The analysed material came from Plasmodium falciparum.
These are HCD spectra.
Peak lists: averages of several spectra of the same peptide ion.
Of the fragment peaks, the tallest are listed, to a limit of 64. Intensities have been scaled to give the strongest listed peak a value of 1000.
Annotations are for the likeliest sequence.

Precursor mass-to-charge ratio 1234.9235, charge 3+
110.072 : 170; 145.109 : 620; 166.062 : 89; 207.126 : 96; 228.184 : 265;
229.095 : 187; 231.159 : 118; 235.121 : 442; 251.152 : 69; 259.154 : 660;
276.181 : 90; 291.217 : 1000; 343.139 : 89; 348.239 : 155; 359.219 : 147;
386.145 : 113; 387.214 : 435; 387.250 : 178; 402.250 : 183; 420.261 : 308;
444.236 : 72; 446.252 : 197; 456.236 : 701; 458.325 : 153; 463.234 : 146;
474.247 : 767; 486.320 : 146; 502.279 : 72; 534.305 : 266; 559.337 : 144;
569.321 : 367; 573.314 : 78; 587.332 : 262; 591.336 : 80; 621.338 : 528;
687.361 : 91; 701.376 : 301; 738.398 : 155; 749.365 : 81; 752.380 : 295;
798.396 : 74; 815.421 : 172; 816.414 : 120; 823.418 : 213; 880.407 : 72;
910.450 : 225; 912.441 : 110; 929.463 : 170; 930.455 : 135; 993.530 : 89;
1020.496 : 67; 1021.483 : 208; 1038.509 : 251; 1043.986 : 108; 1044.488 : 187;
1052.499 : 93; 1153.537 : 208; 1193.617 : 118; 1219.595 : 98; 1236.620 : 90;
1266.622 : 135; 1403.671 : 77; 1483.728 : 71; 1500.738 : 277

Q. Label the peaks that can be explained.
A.
291.217 → y1
474.247 → b3
456.236 → b3-H2O
259.154 → b1
145.109 → tag ion
621.338 → y4
235.121 → int PH
387.214 → b2
569.321 → b4-H2O
420.261 → y2
701.376 → b5
752.380 → y5
1500.738 → y12
534.305 → y3
587.332 → b4
1038.509 → y8
910.450 → y7
823.418 → y6
1153.537 → y9
1021.483 → y8-NH3
446.252 → a3
1044.488 → b16-NH3++ isotope
229.095 → int NN
402.250 → y2-H2O
387.250 → int K(itraq4)N
815.421 → b6
110.072 → Imm-H
929.463 → b7
359.219 → a2
463.234 → int PHLD
486.320 → int K(itraq4)NV
559.337 → a4
1266.622 → y10
930.455 → b7 isotope
816.414 → b6 isotope
231.159 → a1
912.441 → b7-NH3
1043.986 → b16-NH3++
207.126 → int PH-CO
1052.499 → b16++
993.530 → y15++
343.139 → int NNN
573.314 → int NADK(itraq4)
1403.671 → y11
798.396 → b6-NH3
502.279 → int DK(itraq4)N
251.152 → int HL
1020.496 → y8-H2O

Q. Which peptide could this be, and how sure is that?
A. (itraq4)-NQSINNNMNNENADK(itraq4)NVPHLDQSAMSNEK(itraq4) [99%]

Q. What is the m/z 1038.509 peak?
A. m/z 1038.509 is due to y8, that is, the last 8 residues (QSAMSNEK), charge 1+.